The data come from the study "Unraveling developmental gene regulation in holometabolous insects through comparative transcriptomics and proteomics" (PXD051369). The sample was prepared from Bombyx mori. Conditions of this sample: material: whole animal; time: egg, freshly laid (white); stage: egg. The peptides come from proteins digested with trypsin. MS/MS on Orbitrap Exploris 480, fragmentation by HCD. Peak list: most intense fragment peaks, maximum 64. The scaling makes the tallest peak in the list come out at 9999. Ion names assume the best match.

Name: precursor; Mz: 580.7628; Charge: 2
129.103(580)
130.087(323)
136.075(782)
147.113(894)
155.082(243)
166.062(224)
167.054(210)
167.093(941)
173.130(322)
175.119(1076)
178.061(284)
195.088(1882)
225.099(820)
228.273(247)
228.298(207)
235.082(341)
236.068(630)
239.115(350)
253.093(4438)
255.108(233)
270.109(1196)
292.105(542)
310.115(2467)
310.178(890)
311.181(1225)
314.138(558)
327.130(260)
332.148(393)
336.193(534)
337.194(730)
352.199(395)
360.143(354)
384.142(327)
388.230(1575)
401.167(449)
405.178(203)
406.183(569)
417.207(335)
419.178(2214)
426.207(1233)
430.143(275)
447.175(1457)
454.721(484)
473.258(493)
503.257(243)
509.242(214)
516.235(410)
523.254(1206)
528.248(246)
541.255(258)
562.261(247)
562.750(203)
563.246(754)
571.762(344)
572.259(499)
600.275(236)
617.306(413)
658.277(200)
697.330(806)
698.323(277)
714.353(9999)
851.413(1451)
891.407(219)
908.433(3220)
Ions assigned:
  175.12 y1 +R
  388.23 y3 +VN
  503.26 y4 +D
  617.31 y5 +N
  714.35 y6 +P
  851.41 y7 +H
  426.21 y7++
  908.43 y8 +G
  454.72 y8++
  523.25 y9++ +H
  253.09 b2 +DH
  310.12 b3 +G
  447.18 b4 +H
  600.28 y5-NH3
  697.33 y6-NH3
  417.21 y7-H2O++
  891.41 y8-NH3
  235.08 b2-H2O
  292.11 b3-H2O
  225.10 a2
  419.18 a4
  571.76 precursor-H2O++
  167.09 int(HG-CO)
  195.09 int(HG)
  327.13 int(PND)
  332.15 int(HGH)
  406.18 int(GHPN)
Assignment: DHGHPNDVNR - 0.99
Chemical formula: C46H69N19O17
Mass error: -0.7 ppm
Explained intensity: 70%
Cleavages seen: 8 of 9
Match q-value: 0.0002
Precursor neutral mass: 1159.511 Da
Residues whose order the peaks leave open: V8-N9